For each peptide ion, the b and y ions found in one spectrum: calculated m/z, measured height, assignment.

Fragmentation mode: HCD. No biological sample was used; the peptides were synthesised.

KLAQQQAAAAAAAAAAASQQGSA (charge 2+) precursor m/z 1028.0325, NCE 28
[177.09] 0.07 (y2)
[234.11] 0.04 (y3)
[242.19] 0.02 (b2)
[313.22] 0.04 (b3)
[362.17] 0.65 (y4)
[441.28] 0.06 (b4)
[490.23] 0.31 (y5)
[526.80] 0.27 (b11++)
[562.31] 0.59 (b12++)
[577.26] 0.48 (y6)
[597.83] 0.88 (b13++)
[633.35] 1.00 (b14++)
[648.29] 0.28 (y7)
[668.87] 0.86 (b15++)
[697.40] 0.16 (b6)
[704.39] 0.47 (b16++)
[719.33] 0.31 (y8)
[739.91] 0.16 (b17++)
[768.44] 0.26 (b7)
[783.42] 0.12 (b18++)
[790.37] 0.28 (y9)
[839.47] 0.37 (b8)
[847.45] 0.03 (b19++)
[861.41] 0.18 (y10)
[910.51] 0.44 (b9)
[911.48] 0.32 (b20++)
[932.44] 0.11 (y11)
[939.99] 0.19 (b21++)
[981.55] 0.51 (b10)
[983.51] 0.03 (b22++)
[1003.48] 0.07 (y12)
[1052.58] 0.50 (b11)
[1074.52] 0.06 (y13)
[1123.62] 0.42 (b12)
[1145.55] 0.04 (y14)
[1194.66] 0.41 (b13)
[1216.59] 0.02 (y15)
[1265.70] 0.38 (b14)
[1336.73] 0.30 (b15)
[1407.77] 0.22 (b16)
[1478.81] 0.12 (b17)

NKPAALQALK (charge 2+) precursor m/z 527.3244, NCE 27
[147.11] 0.02 (y1)
[243.15] 0.17 (b2)
[260.20] 0.01 (y2)
[331.23] 0.01 (y3)
[340.20] 0.01 (b3)
[362.21] 0.01 (b7++)
[397.73] 0.01 (b8++)
[406.26] 0.10 (y8++)
[411.24] 0.01 (b4)
[459.29] 0.01 (y4)
[470.30] 0.04 (y9++)
[482.27] 0.01 (b5)
[572.38] 0.01 (y5)
[595.36] 0.01 (b6)
[643.41] 0.02 (y6)
[714.45] 0.03 (y7)
[723.41] 0.01 (b7)
[794.45] 0.01 (b8)
[811.50] 1.00 (y8)
[907.54] 0.01 (b9)

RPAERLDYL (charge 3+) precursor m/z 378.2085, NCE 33
[132.10] 0.16 (y1)
[254.16] 0.02 (b2)
[295.17] 0.01 (y2)
[305.67] 0.07 (b5++)
[362.22] 0.02 (b6++)
[419.73] 1.00 (b7++)
[454.24] 0.02 (b4)
[501.26] 0.01 (b8++)

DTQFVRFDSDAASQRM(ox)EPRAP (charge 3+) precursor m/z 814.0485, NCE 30
[116.07] 0.09 (y1)
[187.11] 0.06 (y2)
[343.21] 0.06 (y3)
[345.14] 0.05 (b3)
[440.26] 1.00 (y4)
[492.21] 0.07 (b4)
[615.31] 0.79 (y11++)
[641.79] 0.06 (b11++)
[716.34] 0.37 (y13++)
[716.34] 0.37 (y6)
[847.38] 0.06 (y15++)
[862.90] 0.09 (b15++)
[1000.94] 0.50 (b17++)
[1009.47] 0.26 (b8)
[1211.53] 0.46 (b10)

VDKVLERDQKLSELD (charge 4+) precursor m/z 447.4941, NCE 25
[134.04] 1.00 (y1)
[215.10] 0.10 (b2)
[247.13] 0.09 (y2)
[343.20] 0.05 (b3)
[442.26] 0.08 (b11+++)
[442.27] 0.08 (b4)
[471.27] 0.11 (b12+++)
[478.26] 0.07 (b8++)
[514.28] 0.50 (b13+++)
[524.96] 0.08 (y13+++)
[542.29] 0.07 (b9++)
[551.98] 0.58 (b14+++)
[563.30] 0.43 (y14+++)
[606.34] 0.07 (b10++)
[616.81] 0.04 (y10++)
[662.88] 0.16 (b11++)
[673.35] 0.05 (y11++)
[706.40] 0.09 (b12++)
[722.89] 0.05 (y12++)
[770.92] 0.22 (b13++)

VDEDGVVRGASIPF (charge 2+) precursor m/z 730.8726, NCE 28
[166.09] 0.01 (y1)
[215.10] 0.02 (b2)
[263.14] 1.00 (y2)
[344.15] 0.01 (b3)
[376.22] 0.01 (y3)
[435.72] 0.01 (b8++)
[459.17] 0.01 (b4)
[464.23] 0.01 (b9++)
[499.75] 0.01 (b10++)
[516.19] 0.01 (b5)
[543.26] 0.01 (b11++)
[591.31] 0.01 (y6)
[599.81] 0.01 (b12++)
[615.26] 0.01 (b6)
[648.33] 0.01 (b13++)
[714.33] 0.01 (b7)
[747.41] 0.01 (y7)
[846.48] 0.02 (y8)
[870.43] 0.01 (b8)
[927.45] 0.01 (b9)
[945.55] 0.01 (y9)
[998.49] 0.01 (b10)
[1002.57] 0.01 (y10)
[1085.52] 0.05 (b11)
[1117.60] 0.01 (y11)
[1198.61] 0.39 (b12)
[1246.64] 0.01 (y12)
[1361.67] 0.01 (y13)

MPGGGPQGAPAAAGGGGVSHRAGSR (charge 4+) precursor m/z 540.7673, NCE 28
[175.12] 0.01 (y1)
[229.10] 0.01 (b2)
[328.51] 0.01 (y10+++)
[347.52] 0.01 (y11+++)
[366.52] 0.03 (y12+++)
[385.70] 0.01 (y7++)
[390.20] 0.10 (y13+++)
[390.21] 0.10 (y4)
[400.16] 0.01 (b5)
[413.88] 0.05 (y14+++)
[435.24] 0.01 (y8++)
[437.56] 0.01 (y15+++)
[463.75] 0.02 (y9++)
[469.91] 1.00 (y16+++)
[492.26] 0.06 (y10++)
[493.59] 0.02 (y17+++)
[520.77] 0.24 (y11++)
[549.28] 0.96 (y12++)
[584.80] 0.52 (y13++)
[587.63] 0.01 (y20+++)
[606.64] 0.01 (y21+++)
[620.32] 0.39 (y14++)
[625.28] 0.02 (b7)
[644.66] 0.01 (y23+++)
[655.84] 0.17 (y15++)
[677.01] 0.02 (y24+++)
[682.30] 0.19 (b8)
[704.36] 0.57 (y16++)
[739.88] 0.01 (y17++)
[753.33] 0.37 (b9)
[768.39] 0.02 (y18++)
[921.42] 0.08 (b11)
[992.46] 0.05 (b12)
[993.47] 0.02 (b24++)
[1063.50] 0.01 (b13)

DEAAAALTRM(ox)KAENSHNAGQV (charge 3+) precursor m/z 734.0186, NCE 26
[118.09] 0.30 (y1)
[245.08] 0.99 (b2)
[246.14] 0.15 (y2)
[303.17] 0.10 (y3)
[316.11] 0.70 (b3)
[387.15] 0.37 (b4)
[458.19] 0.25 (b5)
[623.32] 0.17 (b12++)
[625.31] 0.53 (y6)
[687.84] 0.13 (b13++)
[712.34] 0.14 (y7)
[729.35] 0.26 (y13++)
[826.38] 0.12 (y8)
[836.42] 0.15 (y15++)
[856.90] 0.15 (b16++)
[871.93] 0.59 (y16++)
[907.45] 0.46 (y17++)
[913.93] 0.17 (b17++)
[942.97] 0.39 (y18++)
[949.44] 0.16 (b18++)
[977.96] 0.35 (b19++)
[978.49] 1.00 (y19++)
[1041.98] 0.20 (b20++)
[1043.01] 0.19 (y20++)